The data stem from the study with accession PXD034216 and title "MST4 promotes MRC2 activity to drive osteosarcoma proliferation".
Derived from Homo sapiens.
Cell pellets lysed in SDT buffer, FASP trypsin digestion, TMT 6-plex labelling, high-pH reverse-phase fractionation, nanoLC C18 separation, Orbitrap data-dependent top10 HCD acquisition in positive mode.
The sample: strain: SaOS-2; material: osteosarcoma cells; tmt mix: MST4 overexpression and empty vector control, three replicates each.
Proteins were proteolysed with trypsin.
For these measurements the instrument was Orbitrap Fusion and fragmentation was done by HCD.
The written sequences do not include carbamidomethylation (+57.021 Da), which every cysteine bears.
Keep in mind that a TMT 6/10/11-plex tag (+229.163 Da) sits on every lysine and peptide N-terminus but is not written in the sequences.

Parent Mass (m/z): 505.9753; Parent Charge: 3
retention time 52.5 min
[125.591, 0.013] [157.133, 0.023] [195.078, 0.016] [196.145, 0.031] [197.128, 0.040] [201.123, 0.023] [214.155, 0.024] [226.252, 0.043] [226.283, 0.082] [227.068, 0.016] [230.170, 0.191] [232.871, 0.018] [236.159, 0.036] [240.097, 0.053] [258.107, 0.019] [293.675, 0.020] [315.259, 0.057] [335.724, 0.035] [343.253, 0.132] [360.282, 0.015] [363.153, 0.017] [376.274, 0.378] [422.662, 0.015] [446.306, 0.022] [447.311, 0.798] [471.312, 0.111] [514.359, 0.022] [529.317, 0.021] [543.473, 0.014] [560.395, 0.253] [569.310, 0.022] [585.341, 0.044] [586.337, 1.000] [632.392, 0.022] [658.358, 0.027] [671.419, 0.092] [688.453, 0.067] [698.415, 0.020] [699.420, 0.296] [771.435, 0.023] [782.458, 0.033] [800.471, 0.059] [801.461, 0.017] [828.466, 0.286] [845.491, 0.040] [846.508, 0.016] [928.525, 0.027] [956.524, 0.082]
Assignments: [(376.274, "y_1"), (447.311, "y_2"), (560.395, "y_3"), (688.453, "y_4"), (343.253, "b_1"), (471.312, "b_2"), (586.337, "b_3"), (699.420, "b_4"), (828.466, "b_5"), (956.524, "b_6"), (800.471, "y_5-NH3"), (569.310, "b_3-NH3"), (315.259, "a_1"), (928.525, "a_6"), (240.097, "internal EQ-H2O"), (258.107, "internal EQ"), (230.170, "cleaved tag")]
Best candidate: IQDLEQLAK (confidence 0.99)
Modifications: only the fixed ones; Molecular formula: C62[13C]8H120N14[15N]2O20; Share of listed intensity explained: 81%; Precursor neutral mass: 1514.904 Da